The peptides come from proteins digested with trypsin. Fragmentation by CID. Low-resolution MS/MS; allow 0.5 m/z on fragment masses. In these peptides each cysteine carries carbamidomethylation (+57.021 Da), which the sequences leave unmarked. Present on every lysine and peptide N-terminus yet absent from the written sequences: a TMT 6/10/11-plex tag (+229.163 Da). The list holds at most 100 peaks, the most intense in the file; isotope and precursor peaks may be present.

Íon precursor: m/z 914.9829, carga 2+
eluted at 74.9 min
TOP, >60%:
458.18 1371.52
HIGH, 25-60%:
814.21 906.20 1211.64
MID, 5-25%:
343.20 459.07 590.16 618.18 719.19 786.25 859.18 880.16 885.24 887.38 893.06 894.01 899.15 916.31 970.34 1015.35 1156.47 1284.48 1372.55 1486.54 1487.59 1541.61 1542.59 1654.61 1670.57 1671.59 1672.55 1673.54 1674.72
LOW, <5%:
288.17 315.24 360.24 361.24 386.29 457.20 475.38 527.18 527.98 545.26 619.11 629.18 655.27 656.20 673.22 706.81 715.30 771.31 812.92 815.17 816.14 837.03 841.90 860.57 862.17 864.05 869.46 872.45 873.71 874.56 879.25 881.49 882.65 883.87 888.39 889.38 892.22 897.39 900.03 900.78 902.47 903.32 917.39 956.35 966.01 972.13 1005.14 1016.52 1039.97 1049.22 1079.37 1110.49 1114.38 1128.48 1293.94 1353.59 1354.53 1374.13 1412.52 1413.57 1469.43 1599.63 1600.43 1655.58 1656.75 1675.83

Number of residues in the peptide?
Peptide length = 13 residues.

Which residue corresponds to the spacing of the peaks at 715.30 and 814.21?
The residue mass of valine (V) is 99.07, which matches the gap of 98.91.

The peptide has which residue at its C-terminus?
Residue: arginine (R).

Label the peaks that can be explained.
mz,ion
288.17,y2
315.24,a1
343.20,b1
458.18,b2
459.07,b2+i
527.18,y4-18
527.98,y4-18+i
545.26,y4
590.16,a3
618.18,b3
619.11,b3+i
656.20,y5-17
673.22,y5
715.30,b4
786.25,a5
814.21,b5
815.17,b5+i
859.18,y6
906.20,parent-18^2
970.34,b7
1015.35,y8
1016.52,y8+i
1128.48,a8
1156.47,b8
1211.64,y10
1284.48,b9
1353.59,y11-18
1354.53,y11-17
1371.52,y11
1372.55,y11+i
1412.52,b10
1413.57,b10+i
1486.54,y12
1487.59,y12+i
1541.61,b11
1542.59,b11+i
1654.61,b12
1655.58,b12+i

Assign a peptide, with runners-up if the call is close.
1. LDCPVVGWQQELR (prob. 0.99)

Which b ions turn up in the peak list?
b1, b2, b3, b4, b5, b7, b8, b9, b10, b11 and b12.

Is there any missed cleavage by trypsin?
None present.

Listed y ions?
y2, y4, y5, y6, y8, y10, y11 and y12.